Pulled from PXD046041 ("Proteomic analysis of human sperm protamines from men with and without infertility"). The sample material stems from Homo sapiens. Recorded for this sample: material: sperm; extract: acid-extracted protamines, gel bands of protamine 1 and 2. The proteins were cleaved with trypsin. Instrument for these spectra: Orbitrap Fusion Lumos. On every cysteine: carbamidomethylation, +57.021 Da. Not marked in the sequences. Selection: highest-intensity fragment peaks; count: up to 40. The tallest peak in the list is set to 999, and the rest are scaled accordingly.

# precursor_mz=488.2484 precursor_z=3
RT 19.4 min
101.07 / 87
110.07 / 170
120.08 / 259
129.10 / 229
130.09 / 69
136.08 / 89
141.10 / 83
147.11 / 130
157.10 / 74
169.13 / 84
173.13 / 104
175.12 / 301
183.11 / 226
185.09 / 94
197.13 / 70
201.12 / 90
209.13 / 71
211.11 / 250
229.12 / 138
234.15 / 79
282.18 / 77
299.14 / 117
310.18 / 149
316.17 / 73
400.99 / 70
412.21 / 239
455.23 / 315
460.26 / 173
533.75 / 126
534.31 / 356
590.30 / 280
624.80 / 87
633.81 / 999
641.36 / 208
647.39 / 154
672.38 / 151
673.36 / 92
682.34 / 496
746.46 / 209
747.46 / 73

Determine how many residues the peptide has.
Peptide length = 12 residues.

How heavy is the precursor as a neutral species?
Using (m/z − 1.00728) × 3, the mass is 1461.723 Da.

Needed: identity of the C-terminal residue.
The residue is arginine (R).

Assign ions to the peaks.
175.12 y1 +R; 460.26 y3 +RE; 412.21 y6++ +TFD; 533.75 y8++ +QD; 590.30 y9++ +L; 633.81 y10++ +S; 682.34 y11++ +P; 455.23 y11+++; 197.13 b2 +VP; 624.80 y10-H2O++; 169.13 a2; 157.10 internal PS-CO; 173.13 internal SL-CO; 183.11 internal SL-H2O; 185.09 internal PS; 201.12 internal SL; 101.07 imm Q; 120.08 imm F

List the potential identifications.
VPSLQDTFDRER - 99%